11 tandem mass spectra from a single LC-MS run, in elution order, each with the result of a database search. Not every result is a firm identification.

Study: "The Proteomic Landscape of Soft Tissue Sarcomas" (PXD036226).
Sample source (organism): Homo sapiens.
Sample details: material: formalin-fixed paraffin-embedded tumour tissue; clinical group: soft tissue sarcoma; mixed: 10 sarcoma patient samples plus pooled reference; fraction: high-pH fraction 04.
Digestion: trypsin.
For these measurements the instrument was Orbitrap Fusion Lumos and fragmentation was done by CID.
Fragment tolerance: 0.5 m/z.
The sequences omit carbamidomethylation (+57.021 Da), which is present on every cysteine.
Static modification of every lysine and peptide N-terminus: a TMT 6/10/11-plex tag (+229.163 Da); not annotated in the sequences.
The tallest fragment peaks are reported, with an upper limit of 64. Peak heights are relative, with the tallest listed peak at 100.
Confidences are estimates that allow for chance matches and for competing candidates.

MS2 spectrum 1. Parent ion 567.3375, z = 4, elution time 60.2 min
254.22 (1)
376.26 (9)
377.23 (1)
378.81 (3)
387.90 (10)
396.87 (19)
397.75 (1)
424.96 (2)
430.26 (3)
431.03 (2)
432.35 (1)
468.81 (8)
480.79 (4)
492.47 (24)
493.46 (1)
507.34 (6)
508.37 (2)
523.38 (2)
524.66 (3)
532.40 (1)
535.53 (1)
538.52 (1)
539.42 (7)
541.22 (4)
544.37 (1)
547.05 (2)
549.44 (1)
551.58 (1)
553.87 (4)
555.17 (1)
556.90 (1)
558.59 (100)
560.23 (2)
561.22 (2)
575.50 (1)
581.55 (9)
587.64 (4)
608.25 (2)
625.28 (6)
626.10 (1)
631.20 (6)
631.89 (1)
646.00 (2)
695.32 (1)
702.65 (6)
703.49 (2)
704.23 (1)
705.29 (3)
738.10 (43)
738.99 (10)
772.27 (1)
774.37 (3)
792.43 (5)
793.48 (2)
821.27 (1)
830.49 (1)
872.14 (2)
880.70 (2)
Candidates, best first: {"M[Oxidation]QKE[Methyl]ITALAPSTMK": "likely, 80%"}
Precursor neutral mass: 2265.321 Da
Assigned peaks: y1 = 376.26 | y5-H2O²⁺ = 387.90 | y5²⁺ = 396.87 | y2 = 507.34 | y2+i = 508.37 | y3 = 608.25 | b7²⁺ = 646.00 | b9²⁺ = 738.10 | y5-H2O = 774.37 | y5 = 792.43 | y5+i = 793.48

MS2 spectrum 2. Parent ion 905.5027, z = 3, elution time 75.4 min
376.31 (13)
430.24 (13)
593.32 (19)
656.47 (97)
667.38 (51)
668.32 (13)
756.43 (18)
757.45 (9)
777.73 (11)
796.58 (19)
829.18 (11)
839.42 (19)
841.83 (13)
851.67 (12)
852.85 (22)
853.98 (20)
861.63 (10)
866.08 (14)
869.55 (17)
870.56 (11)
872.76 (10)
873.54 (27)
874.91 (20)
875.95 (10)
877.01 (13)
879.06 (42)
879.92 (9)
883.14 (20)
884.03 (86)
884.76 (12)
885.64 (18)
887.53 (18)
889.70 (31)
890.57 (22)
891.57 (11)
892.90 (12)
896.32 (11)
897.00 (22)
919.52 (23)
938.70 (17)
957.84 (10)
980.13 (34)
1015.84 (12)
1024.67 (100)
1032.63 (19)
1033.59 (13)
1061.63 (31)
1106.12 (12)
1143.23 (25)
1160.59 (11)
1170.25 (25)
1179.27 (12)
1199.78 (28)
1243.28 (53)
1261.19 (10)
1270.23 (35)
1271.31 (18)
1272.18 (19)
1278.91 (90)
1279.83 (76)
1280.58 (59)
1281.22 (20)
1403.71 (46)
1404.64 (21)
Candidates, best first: none found
Precursor neutral mass: 2713.486 Da

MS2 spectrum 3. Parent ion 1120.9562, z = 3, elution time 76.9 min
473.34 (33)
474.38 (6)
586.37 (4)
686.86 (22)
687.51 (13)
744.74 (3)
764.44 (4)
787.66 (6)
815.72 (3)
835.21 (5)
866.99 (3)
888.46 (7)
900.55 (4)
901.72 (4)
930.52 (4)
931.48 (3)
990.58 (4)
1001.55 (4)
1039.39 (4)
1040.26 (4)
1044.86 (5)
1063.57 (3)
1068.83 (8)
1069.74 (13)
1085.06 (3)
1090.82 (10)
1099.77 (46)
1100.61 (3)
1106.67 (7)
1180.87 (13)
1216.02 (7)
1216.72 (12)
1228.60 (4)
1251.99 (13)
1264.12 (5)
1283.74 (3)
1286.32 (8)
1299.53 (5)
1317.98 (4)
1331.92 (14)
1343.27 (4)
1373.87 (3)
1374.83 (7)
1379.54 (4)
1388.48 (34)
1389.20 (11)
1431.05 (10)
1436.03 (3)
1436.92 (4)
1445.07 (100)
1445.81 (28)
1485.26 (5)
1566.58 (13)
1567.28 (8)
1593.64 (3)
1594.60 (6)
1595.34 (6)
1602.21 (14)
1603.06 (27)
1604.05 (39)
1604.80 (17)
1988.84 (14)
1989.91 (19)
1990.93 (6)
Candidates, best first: none found
Precursor neutral mass: 3359.847 Da

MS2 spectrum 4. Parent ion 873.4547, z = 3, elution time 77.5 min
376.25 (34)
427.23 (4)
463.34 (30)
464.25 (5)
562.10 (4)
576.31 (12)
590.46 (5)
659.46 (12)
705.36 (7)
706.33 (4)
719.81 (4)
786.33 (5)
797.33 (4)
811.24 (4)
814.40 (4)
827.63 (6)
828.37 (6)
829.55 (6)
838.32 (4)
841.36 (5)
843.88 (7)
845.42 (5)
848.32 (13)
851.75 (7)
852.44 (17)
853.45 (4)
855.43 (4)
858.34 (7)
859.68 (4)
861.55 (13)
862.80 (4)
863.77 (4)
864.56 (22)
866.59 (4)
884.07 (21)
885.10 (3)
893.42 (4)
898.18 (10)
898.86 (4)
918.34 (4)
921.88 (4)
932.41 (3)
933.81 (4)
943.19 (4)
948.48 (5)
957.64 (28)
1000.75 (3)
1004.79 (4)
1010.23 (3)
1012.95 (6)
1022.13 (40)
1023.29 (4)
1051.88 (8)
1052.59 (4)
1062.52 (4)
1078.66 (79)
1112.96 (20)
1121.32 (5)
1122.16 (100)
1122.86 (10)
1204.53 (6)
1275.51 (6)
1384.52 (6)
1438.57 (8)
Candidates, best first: {"QTTVSN[Deamidated]SQQAYQEAFEISK": "probable, 85%", "Q[Deamidated]TTVSNSQQAYQEAFEISK": "unlikely, 10%"}
Modifications: deamidation on N6 | Precursor mass error: +5.6 ppm | Precursor neutral mass: 2617.342 Da
Assigned peaks, assuming the first: y1 = 376.25 | y2 = 463.34 | y2+i = 464.25 | y3 = 576.31 | b4 = 659.46 | y4 = 705.36 | y4+i = 706.33 | b11²⁺ = 719.81 | b13²⁺ = 848.32 | y5 = 852.44 | y5+i = 853.45 | b6 = 861.55 | b14²⁺ = 884.07 | b15²⁺ = 957.64 | b16²⁺ = 1022.13 | y7 = 1052.59 | b17²⁺ = 1078.66 | b18-H2O²⁺ = 1112.96 | b18²⁺ = 1122.16 | b9 = 1204.53 | b10 = 1275.51 | b11 = 1438.57

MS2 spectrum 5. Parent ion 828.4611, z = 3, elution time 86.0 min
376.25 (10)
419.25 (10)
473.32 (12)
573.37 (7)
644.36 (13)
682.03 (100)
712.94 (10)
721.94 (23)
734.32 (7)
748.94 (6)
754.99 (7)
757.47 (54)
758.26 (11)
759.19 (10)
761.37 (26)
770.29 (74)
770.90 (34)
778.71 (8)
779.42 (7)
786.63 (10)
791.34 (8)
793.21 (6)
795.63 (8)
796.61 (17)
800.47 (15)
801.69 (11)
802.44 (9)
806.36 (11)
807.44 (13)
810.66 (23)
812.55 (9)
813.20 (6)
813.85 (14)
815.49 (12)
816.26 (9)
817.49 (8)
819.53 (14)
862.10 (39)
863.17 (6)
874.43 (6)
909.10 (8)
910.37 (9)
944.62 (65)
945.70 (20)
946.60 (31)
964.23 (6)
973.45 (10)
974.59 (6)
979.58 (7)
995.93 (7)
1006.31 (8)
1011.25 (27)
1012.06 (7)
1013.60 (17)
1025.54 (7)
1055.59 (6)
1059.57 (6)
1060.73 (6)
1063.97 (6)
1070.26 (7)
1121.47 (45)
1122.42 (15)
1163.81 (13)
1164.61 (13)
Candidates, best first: {"DITSDTSGDFRN[Deamidated]ALLSLAK": "likely, 80%"}
Precursor neutral mass: 2482.361 Da
Assigned peaks: y1 = 376.25 | y10²⁺ = 682.03 | b11²⁺ = 712.94 | b5 = 761.37 | b12²⁺ = 770.29 | b13²⁺ = 806.36 | y14²⁺ = 862.10 | y7 = 944.62 | y7+i = 945.70 | b8 = 1006.31 | y17²⁺ = 1013.60 | y8 = 1059.57 | y18²⁺ = 1070.26 | b9 = 1121.47 | b9+i = 1122.42

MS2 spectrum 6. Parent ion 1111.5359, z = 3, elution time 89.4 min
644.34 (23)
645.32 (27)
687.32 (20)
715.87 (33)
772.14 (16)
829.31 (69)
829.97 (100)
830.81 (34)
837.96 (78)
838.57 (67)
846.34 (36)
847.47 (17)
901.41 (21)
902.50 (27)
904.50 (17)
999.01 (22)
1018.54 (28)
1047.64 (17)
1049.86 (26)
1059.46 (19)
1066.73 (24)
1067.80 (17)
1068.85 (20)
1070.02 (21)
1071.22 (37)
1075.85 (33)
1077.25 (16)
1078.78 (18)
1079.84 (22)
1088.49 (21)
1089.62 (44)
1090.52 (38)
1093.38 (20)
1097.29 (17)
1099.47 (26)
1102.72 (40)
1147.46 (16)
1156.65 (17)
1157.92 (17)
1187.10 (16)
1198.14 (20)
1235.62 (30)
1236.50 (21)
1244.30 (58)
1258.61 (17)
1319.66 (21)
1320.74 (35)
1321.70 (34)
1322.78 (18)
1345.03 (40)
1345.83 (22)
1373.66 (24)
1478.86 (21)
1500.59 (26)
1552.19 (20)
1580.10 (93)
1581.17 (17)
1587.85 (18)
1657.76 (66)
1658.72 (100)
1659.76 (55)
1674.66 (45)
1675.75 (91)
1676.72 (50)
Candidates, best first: no confident match
Precursor neutral mass: 3331.586 Da

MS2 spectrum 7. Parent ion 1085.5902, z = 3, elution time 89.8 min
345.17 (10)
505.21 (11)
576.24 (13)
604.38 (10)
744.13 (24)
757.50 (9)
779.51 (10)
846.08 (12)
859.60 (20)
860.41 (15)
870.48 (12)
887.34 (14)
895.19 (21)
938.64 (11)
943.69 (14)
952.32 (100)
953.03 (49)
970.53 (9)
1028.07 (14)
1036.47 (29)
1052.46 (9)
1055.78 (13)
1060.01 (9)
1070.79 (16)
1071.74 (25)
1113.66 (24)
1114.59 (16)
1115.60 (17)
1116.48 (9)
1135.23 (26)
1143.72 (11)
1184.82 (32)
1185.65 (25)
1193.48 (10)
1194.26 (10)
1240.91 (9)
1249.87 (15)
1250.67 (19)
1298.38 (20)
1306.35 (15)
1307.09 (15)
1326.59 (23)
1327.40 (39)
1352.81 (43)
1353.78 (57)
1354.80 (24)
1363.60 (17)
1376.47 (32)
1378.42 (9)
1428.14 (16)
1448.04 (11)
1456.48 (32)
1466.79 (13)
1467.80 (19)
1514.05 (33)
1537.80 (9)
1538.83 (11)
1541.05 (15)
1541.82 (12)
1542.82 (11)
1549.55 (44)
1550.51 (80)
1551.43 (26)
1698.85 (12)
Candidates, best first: {"DCVGPEVE[Methyl]KACANPAAGSVILLENLR": "likely, 80%"}
Precursor neutral mass: 3253.749 Da
Assigned peaks: b1 = 345.17 | b2 = 505.21 | a3 = 576.24 | b3 = 604.38 | b9²⁺ = 744.13 | y6 = 757.50 | b10²⁺ = 779.51 | y7 = 870.48 | b6 = 887.34 | b12²⁺ = 895.19 | b13²⁺ = 952.32 | b15²⁺ = 1036.47 | b16²⁺ = 1071.74 | y10 = 1113.66 | y10+i = 1114.59 | b18²⁺ = 1143.72 | y11 or y20²⁺ = 1184.82 | b19²⁺ = 1193.48 | b20²⁺ = 1249.87 | b21²⁺ = 1306.35 | y23²⁺ = 1326.59 | y13 = 1352.81 | b22-H2O²⁺ = 1353.78 | y14 = 1466.79 | y15 = 1537.80 | b25²⁺ = 1541.05

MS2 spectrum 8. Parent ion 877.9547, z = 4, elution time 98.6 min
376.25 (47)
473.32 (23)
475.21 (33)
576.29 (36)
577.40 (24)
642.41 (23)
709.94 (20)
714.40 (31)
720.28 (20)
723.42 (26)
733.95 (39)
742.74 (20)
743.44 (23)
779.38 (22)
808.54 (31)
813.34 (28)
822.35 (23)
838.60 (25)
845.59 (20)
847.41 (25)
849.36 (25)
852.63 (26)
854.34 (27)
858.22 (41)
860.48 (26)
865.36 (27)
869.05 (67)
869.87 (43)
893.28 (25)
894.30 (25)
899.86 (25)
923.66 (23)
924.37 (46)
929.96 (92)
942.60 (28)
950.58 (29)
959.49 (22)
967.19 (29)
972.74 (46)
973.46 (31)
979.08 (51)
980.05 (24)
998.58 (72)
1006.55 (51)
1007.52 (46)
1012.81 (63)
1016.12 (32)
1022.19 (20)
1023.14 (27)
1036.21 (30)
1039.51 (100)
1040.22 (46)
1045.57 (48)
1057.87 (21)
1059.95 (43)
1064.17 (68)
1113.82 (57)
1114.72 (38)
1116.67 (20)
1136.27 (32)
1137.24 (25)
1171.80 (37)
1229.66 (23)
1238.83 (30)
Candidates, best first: {"CAPGVVGPAEADIDFDIIRN[Deamidated]DNDTFTVK": "unlikely, 35%", "CAPGVVGPAEADIDFDIIRNDN[Deamidated]DTFTVK": "unlikely, 30%", "CAPGVVGPAEADIDFDIIR[Deamidated]NDNDTFTVK": "unlikely, 15%"}
Precursor neutral mass: 3507.790 Da
Assigned peaks, assuming the first: y1 = 376.25 | y2 = 475.21 | y3 = 576.29 | y9²⁺ = 642.41 | b5 = 714.40 | y10²⁺ = 720.28 | y4 = 723.42 | b6 = 813.34 | b15²⁺ = 865.36 | b17²⁺ = 979.08 | y15²⁺ = 1022.19 | b19²⁺ = 1113.82 | y17²⁺ = 1136.27 | y18²⁺ = 1171.80

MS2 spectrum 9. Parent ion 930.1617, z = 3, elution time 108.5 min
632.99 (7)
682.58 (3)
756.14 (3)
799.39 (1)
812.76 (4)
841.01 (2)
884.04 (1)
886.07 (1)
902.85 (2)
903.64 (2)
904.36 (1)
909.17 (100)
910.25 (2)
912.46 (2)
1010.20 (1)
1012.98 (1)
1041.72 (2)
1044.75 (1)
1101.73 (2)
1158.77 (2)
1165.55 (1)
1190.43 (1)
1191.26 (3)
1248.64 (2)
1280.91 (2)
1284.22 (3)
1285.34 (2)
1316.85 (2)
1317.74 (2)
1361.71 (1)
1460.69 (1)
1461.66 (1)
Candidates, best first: no peptide assigned
Precursor neutral mass: 2787.463 Da

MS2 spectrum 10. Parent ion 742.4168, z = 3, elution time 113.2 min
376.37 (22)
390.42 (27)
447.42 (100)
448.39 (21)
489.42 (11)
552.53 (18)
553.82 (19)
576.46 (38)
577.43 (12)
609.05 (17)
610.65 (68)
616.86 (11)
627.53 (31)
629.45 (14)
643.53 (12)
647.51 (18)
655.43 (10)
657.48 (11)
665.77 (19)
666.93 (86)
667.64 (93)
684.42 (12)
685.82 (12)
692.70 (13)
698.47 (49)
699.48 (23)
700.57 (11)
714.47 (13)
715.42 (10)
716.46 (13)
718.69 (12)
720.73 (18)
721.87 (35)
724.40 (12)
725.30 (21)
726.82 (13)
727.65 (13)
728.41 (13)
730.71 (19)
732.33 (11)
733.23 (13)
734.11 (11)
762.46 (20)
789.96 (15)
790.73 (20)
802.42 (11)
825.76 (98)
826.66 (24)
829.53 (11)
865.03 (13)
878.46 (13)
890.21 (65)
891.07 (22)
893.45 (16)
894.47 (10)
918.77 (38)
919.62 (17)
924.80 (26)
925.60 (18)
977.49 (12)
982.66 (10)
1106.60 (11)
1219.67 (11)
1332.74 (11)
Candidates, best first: unknown
Precursor neutral mass: 2224.229 Da

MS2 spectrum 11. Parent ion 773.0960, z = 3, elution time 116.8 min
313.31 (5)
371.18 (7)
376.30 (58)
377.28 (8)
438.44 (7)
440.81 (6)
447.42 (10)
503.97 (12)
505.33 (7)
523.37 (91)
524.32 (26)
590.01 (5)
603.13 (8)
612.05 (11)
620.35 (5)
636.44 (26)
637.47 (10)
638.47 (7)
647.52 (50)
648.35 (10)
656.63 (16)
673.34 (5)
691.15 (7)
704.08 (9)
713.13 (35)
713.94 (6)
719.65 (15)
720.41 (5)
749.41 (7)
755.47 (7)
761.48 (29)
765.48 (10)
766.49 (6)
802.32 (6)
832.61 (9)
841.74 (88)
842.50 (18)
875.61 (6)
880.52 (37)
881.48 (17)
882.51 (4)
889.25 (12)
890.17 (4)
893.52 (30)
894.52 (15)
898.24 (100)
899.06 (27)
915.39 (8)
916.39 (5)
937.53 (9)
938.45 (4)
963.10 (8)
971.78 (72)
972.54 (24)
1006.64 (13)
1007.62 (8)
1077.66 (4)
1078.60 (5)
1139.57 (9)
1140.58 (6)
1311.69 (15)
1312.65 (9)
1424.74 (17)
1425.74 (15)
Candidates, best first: {"MASTFIGN[Deamidated]STAIQELFK": "probable, 95%"}
Modifications: deamidation on N8 | Precursor mass error: +9.5 ppm | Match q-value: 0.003 | Precursor neutral mass: 2316.266 Da
Assigned peaks: y1 = 376.30 | y1+i = 377.28 | b6²⁺ = 440.81 | y5²⁺ = 447.42 | y6²⁺ = 503.97 | y2-H2O = 505.33 | y2 = 523.37 | y2+i = 524.32 | y8²⁺ = 590.01 | b10-H2O²⁺ = 612.05 | b4 = 620.35 | y3 = 636.44 | y3+i = 637.47 | b11-H2O²⁺ = 647.52 | b11²⁺ = 656.63 | y10²⁺ = 691.15 | b12-H2O²⁺ = 704.08 | b12²⁺ = 713.13 | y11²⁺ = 719.65 | b5-H2O = 749.41 | y4 = 765.48 | y4+i = 766.49 | b14-H2O²⁺ = 832.61 | b14²⁺ = 841.74 | y5-H2O = 875.61 | b6 = 880.52 | b6+i = 881.48 | b15-H2O²⁺ = 889.25 | y5 = 893.52 | y5+i = 894.52 | b15²⁺ = 898.24 | b7 = 937.53 | b7+i = 938.45 | b16²⁺ = 971.78 | y6 = 1006.64 | y6+i = 1007.62 | y7 = 1077.66 | b9 = 1139.57 | b9+i = 1140.58 | b11 = 1311.69 | b11+i = 1312.65 | b12 = 1424.74 | b12+i = 1425.74